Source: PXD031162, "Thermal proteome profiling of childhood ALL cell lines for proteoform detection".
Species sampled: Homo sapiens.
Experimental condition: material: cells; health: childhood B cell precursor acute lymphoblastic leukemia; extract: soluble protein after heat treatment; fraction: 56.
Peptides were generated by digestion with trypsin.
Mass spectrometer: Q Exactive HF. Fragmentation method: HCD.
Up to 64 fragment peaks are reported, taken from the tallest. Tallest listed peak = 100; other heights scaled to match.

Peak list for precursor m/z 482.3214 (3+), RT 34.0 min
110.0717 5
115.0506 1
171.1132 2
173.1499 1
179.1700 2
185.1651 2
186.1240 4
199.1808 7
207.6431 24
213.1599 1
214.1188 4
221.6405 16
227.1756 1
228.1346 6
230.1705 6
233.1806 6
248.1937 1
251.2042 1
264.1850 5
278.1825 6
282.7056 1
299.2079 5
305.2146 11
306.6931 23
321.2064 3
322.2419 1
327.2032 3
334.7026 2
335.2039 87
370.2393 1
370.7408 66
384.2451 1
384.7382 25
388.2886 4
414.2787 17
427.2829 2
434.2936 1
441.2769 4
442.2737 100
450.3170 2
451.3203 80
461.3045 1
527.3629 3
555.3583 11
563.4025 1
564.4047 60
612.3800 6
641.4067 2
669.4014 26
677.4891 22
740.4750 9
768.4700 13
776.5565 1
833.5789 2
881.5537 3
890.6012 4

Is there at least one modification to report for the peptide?
Yes, it carries a TMTpro tag on the N-terminus and a TMTpro tag on K8.

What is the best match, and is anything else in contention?
[+304.2071]-HIGGVLLK[+304.2071]
Assignment confidence: almost certain

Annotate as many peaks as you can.
- immonium H, 110.0717
- internal GG, 115.0506
- internal IG, 171.1132
- internal VL-CO, 185.1651
- internal LL-CO, 199.1808
- internal VL, 213.1599
- internal GGV, 214.1188
- b1 2+, 221.6405
- internal LL, 227.1756
- internal IGG, 228.1346
- b2 2+, 278.1825
- y2 2+, 282.7056
- whole tag, 305.2146
- b3 2+, 306.6931
- internal IGGV, 327.2032
- b4 2+, 335.2039
- b5 2+, 384.7382
- a1, 414.2787
- y1-NH3, 434.2936
- b6 2+, 441.2769
- b1, 442.2737
- y1, 451.3203
- a2, 527.3629
- b2, 555.3583
- y2, 564.4047
- b3, 612.3800
- a4, 641.4067
- b4, 669.4014
- y3, 677.4891
- a5, 740.4750
- b5, 768.4700
- y4, 776.5565
- y5, 833.5789
- b6, 881.5537
- y6, 890.6012

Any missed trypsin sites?
Zero.

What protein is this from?
Fermitin family homolog 3 (FERMT3, Q86UX7), residues 41 to 48.

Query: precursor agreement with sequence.
A theoretical m/z of 482.3214 puts the error at +0.1 ppm.